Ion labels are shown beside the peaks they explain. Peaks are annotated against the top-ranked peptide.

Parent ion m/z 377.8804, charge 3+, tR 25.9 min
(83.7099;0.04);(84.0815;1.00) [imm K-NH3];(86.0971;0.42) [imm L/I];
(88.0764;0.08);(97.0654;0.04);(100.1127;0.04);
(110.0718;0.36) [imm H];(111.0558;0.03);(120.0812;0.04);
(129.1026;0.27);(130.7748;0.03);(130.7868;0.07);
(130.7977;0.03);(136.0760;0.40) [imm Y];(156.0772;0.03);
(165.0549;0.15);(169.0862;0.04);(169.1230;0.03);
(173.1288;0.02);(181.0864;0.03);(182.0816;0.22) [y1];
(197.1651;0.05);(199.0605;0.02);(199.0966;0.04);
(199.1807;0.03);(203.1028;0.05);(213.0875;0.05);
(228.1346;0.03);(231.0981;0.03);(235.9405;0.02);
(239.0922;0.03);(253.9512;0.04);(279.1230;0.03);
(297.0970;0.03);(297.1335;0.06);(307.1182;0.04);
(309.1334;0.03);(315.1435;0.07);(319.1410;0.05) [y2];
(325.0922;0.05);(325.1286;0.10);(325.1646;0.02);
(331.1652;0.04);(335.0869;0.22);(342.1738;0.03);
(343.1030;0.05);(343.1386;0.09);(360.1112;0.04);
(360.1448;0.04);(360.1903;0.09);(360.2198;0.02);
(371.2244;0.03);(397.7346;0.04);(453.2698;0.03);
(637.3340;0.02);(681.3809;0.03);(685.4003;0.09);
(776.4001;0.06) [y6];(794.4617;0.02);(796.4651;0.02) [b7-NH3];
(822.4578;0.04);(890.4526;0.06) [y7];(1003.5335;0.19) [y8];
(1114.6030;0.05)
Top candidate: KLNVRTTHY - 99%
Modifications: none
Elemental formula: C50H82N16O14
Theoretical neutral mass: 1130.6196 Da
Precursor error: -0.2 ppm
Share of listed intensity explained: 50%
Cleavages seen: 5 of 8
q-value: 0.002
Species: Homo sapiens
Neutral mass: 1130.619 Da
Residues the ladder does not order: V4-T7

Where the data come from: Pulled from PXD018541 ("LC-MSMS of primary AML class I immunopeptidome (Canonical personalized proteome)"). The biological source of the sample is Homo sapiens. Conditions of this sample: material: leukemic blasts; clinical group: acute myeloid leukemia; extract: MHC class I peptides. These peptides were analyzed without prior protease digestion. Acquisition was done on Q Exactive HF.